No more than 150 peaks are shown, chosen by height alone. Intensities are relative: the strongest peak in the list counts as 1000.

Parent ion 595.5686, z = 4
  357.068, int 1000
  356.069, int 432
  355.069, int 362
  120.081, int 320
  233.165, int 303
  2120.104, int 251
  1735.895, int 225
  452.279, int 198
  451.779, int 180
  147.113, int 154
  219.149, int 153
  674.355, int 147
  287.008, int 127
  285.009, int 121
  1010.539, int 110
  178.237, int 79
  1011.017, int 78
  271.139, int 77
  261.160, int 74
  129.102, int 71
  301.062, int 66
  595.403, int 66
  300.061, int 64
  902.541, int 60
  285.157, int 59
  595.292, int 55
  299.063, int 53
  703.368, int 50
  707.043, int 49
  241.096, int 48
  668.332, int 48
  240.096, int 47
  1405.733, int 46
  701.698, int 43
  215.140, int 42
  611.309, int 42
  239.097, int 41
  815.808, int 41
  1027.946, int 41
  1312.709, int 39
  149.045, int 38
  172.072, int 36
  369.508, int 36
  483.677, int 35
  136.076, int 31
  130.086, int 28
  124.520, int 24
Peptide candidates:
  IFVGNLSDKTTDADLRPLFEK (highly likely, 90%)
Mass error: -1.2 ppm
Explained intensity: 35%
Precursor neutral mass: 2378.245 Da
Fragment ions:
120.08 → immonium F
233.17 → a2
1735.90 → y15
452.28 → y7 2+ iso1
451.78 → y7 2+
147.11 → y1
1010.54 → y18 2+
271.14 → int(VGN)
261.16 → b2
129.10 → y1-H2O
902.54 → y7
285.16 → int(GNL)
703.37 → y12 2+
707.04 → y19 3+
1405.73 → y12
130.09 → y1-NH3

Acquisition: Species in the dataset: Spodoptera frugiperda and Trichoplusia ni. Conditions of this sample: strain: High Five; material: cells; extract: tryptic peptides, high pH reversed-phase prefractionated; method: MaxQuant Andromeda peak list, HCD FTMS. The protein sample was treated with trypsin for digestion. Fragment m/z values are singly charged equivalents where a charge could be assigned, and as recorded otherwise.